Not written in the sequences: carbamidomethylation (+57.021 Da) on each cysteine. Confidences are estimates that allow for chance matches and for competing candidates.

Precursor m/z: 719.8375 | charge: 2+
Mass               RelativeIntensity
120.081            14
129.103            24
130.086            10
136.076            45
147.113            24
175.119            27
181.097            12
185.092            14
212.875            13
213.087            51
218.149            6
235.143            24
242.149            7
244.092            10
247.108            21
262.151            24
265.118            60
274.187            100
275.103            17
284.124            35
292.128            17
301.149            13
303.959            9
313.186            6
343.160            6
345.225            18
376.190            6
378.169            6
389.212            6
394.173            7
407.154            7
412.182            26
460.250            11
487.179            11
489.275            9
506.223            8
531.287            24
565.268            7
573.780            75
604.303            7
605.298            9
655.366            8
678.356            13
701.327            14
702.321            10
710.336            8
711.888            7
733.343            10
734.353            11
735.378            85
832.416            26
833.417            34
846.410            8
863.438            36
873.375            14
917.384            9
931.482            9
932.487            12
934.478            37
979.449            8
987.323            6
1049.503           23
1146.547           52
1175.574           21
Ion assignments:
- imm(F), 120.081
- imm(Y), 136.076
- y1, 175.119
- PD-CO internal, 185.092
- PD internal, 213.087
- a2, 265.118
- y2, 274.187
- b2-H2O, 275.103
- PDA internal, 284.124
- y3, 389.212
- PDAQ internal, 412.182
- y4, 460.250
- b4-H2O, 487.179
- y5, 531.287
- y11-NH3++, 565.268
- y11++, 573.780
- y6, 678.356
- y7, 735.378
- y8-NH3, 846.410
- y8, 863.438
- y9, 934.478
- y10, 1049.503
- y11, 1146.547
Leading candidate: EYPDAQGFAADVR [99%]
Molecular formula: C63H91N17O22
Error: +5.5 ppm
Backbone bonds with an ion: 11 of 12
Taxon: Homo sapiens
Order not shown by the fragments: E1-Y2
Probable co-eluting peptide: VYDQVVEDLNSR [z=2] - y2 262.151, b3 378.169, y4 489.275, b4 506.223, y5 604.303, y6 733.343, y7 832.416, y8 931.482

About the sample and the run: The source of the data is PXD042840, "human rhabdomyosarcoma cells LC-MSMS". The specimen is from Homo sapiens. Sample conditions: run type: blank. The sample was digested using trypsin. Fragmentation by HCD; spectra measured on Q Exactive HF.